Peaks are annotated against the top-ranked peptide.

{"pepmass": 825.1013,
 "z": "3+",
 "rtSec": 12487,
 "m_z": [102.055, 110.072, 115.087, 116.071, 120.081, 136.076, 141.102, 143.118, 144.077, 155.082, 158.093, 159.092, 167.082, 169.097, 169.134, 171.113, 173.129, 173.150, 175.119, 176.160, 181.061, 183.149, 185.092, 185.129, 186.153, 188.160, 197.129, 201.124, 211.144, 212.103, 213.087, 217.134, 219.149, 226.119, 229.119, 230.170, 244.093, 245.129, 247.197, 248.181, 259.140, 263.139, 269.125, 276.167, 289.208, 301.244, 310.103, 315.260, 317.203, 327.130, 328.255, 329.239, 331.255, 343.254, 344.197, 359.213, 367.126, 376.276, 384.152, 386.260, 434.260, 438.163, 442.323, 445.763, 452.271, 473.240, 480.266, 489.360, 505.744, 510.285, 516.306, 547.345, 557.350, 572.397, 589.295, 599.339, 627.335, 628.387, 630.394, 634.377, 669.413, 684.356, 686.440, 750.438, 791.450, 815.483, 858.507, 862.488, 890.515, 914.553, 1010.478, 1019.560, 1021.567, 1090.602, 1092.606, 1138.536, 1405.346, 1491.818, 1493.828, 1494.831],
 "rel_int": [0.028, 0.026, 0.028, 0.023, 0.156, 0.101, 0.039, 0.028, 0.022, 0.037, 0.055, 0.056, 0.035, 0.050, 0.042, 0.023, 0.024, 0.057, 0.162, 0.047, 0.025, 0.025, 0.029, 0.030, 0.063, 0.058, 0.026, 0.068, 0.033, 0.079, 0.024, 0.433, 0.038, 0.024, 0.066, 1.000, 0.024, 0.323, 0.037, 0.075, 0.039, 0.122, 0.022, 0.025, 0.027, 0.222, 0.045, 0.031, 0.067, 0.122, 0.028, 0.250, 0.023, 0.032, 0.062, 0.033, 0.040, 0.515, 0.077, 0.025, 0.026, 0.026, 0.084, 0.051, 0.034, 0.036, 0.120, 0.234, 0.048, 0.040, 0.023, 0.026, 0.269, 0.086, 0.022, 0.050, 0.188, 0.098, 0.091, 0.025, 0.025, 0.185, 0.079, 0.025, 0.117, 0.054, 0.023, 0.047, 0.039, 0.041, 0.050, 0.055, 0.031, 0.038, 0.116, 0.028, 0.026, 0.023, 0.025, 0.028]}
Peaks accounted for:
102.06  Imm-E
120.08  Imm-F
136.08  Imm-Y
230.17  cleaved tag
244.09  int(DAG)
269.13  int(GPN)
289.21  a1
317.20  b1
327.13  int(PND)
344.20  int(PFV)
376.28  y1
384.15  int(GPND)
452.27  a2
473.24  int(PFVE)
480.27  b2
489.36  y2
572.40  y3-CH4SO
599.34  a3
627.34  b3
684.36  b4
686.44  y4-CH4SO
750.44  y4
815.48  y5-CH4SO
914.55  y6-CH4SO
1010.48  b7
1138.54  b9
Peptide call: (+229.16)-SYFGPNDAGLPFVENM(+15.99)LK(+229.16)
Certainty: 0.99
Modified residues: a TMT 6/10/11-plex tag on the N-terminus, oxidation on M16 and a TMT 6/10/11-plex tag on K18
Molecular formula: C108[13C]8H175N23[15N]2O32S
Calculated mass: 2472.2765 Da
Explained intensity: 43%
Backbone bonds with an ion: 9 of 17
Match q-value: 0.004
Neutral mass: 2472.282 Da

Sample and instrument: Sample origin: Emiliania huxleyi. Digestion was done with trypsin. Instrument and fragmentation method: Q Exactive HF, HCD.